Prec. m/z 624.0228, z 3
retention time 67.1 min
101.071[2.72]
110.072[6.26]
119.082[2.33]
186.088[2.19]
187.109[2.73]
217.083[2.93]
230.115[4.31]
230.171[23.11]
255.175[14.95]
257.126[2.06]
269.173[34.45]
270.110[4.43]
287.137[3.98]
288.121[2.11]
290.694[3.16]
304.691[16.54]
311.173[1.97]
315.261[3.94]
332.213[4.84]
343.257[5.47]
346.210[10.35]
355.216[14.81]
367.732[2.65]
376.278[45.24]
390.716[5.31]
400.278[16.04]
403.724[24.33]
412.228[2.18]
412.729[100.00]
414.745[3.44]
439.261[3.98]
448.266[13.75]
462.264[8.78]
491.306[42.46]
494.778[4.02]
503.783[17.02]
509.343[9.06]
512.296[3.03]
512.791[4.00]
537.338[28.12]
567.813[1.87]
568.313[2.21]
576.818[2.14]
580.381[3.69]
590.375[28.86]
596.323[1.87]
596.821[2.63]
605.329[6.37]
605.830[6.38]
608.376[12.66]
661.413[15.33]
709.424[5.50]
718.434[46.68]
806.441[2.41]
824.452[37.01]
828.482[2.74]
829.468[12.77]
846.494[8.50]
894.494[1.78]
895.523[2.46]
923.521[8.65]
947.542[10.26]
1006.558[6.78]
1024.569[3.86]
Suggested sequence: [+229.1629]-IGHATDVTQGAVDK[+229.1629], very high
Formula: C75[13C]8H138N20[15N]2O26
Calculated monoisotopic mass: 1869.0362 Da
Mass error: +5.6 ppm
Protein: Methyl-accepting chemotaxis sensory transducer (Dhaf_1610, B8FPD3)
Residues the ladder does not order: none
Peak labels: 101.071 Q immonium, 110.072 H immonium, 186.088 internal QG, 217.083 internal TD, 230.115 internal TQ, 230.171 tag ion, 257.126 internal QGA, 269.173 b3(2+), 270.110 internal ATD-18, 287.137 internal TQG, 288.121 internal ATD, 304.691 b4(2+), 315.261 a1, 343.257 b1, 346.210 b5-18(2+), 355.216 b5(2+), 376.278 y1, 400.278 b2, 403.724 b6-18(2+), 412.729 b6(2+), 414.745 y6-18(2+), 462.264 b7(2+), 491.306 y2, 503.783 b8-18(2+), 509.343 a3, 512.791 b8(2+), 537.338 b3, 567.813 b9-18(2+), 568.313 b9-18(2+) isotope, 576.818 b9(2+), 580.381 a4, 590.375 y3, 596.323 b10-18(2+), 596.821 b10-17(2+), 605.329 b10(2+), 605.830 b10(2+) isotope, 608.376 b4, 661.413 y4, 709.424 b5, 718.434 y5, 806.441 b6-18, 824.452 b6, 828.482 y6-18, 829.468 y6-17, 846.494 y6, 895.523 a7, 923.521 b7, 947.542 y7, 1006.558 b8-18, 1024.569 b8

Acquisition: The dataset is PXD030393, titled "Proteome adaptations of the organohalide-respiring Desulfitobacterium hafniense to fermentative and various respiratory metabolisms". Sample source (organism): Desulfitobacterium hafniense DCB-2. Digestion enzyme: trypsin. Acquisition: HCD on Orbitrap Fusion Lumos.